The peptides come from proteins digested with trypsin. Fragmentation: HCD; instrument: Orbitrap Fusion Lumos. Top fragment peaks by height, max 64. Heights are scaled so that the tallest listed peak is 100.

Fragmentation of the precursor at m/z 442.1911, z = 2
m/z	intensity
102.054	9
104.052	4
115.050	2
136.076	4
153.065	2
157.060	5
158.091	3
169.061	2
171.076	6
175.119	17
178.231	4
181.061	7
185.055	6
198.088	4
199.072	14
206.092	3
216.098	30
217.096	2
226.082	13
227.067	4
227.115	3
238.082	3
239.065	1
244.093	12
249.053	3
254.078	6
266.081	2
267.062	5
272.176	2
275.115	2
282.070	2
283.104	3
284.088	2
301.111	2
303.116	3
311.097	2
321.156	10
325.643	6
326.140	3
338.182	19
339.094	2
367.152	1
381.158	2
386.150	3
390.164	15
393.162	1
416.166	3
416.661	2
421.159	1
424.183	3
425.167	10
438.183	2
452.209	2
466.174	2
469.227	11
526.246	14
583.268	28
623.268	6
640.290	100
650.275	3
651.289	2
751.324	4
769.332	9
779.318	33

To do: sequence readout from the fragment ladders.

The 2+ precursor ion, m/z 442.1911, has neutral mass 882.368 Da.

Reading the y ions from the C-terminus, with water plus a proton (19.018) as the start:
y1 175.119: +156.101 = R
y3 469.227: +294.108 = a gap consistent with F + M(+15.99), or M + Y
y4 526.246: +57.019 = G
y5 583.268: +57.022 = G
y6 640.290: +57.022 = G
y7 769.332: +129.042 = E
Going from the last y ion to the whole peptide (MH+): 114.04 = N

b series, reading in from the N-terminus, initial value a proton (1.007):
b2 244.093: +243.086 = a gap consistent with D + Q, or E + N, or G + W
b3 301.111: +57.018 = G

So far the sequence reads NEGGG(294.108 Da)R, with masses in place of the unread parts.

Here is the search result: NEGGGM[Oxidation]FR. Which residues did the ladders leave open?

- M[Oxidation]F: calculated 294.104, observed 294.108
Whole peptide: calculated 882.365 Da, measured 882.368.

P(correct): 99%
Interpreted peaks: 102.054 E immonium, 104.052 M immonium, 115.050 internal GG, 158.091 y1-NH3, 175.119 y1, 216.098 a2, 226.082 b2-H2O, 227.067 b2-NH3, 244.093 b2, 283.104 b3-H2O, 284.088 b3-NH3, 301.111 b3, 469.227 y3, 526.246 y4, 583.268 y5, 623.268 y6-NH3, 640.290 y6, 751.324 y7-H2O, 769.332 y7